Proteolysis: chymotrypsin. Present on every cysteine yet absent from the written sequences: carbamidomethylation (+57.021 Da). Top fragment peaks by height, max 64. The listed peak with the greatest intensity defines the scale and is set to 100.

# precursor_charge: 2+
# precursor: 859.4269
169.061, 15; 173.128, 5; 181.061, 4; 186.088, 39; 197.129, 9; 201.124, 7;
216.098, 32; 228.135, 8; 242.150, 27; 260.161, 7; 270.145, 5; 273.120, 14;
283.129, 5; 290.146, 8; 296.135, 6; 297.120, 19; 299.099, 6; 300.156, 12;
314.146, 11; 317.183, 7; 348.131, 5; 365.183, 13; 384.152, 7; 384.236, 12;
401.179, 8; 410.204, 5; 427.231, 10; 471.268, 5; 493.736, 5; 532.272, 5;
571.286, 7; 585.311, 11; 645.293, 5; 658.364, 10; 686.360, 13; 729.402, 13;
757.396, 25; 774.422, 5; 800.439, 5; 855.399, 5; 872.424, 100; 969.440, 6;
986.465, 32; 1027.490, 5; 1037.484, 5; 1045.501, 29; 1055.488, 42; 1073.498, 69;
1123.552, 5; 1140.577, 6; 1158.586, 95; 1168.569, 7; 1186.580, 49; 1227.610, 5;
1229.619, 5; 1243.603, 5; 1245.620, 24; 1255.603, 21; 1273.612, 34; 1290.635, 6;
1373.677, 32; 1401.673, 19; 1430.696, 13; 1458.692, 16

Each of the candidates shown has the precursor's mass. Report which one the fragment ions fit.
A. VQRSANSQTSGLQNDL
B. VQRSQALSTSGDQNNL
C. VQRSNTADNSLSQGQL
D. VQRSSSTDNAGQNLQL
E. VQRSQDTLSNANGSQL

C.

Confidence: 99%
Annotation:
ion	m/z
int SL-CO	173.128
int QG	186.088
int SL	201.124
int NT	216.098
b2	228.135
y2-H2O	242.150
y2	260.161
int SQG	273.120
y3-NH3	300.156
int QGQ	314.146
y3	317.183
b3	384.236
int SQGQ	401.179
y4-H2O	427.231
b4	471.268
b9^2	493.736
y5	532.272
b5	585.311
a6	658.364
b6	686.360
a7	729.402
b7	757.396
b8-NH3	855.399
b8	872.424
b9-NH3	969.440
b9	986.465
a10	1045.501
b10-H2O	1055.488
b10	1073.498
a11	1158.586
b11-H2O	1168.569
b11	1186.580
a12	1245.620
b12-H2O	1255.603
b12	1273.612
a13	1373.677
b13	1401.673
a14	1430.696
b14	1458.692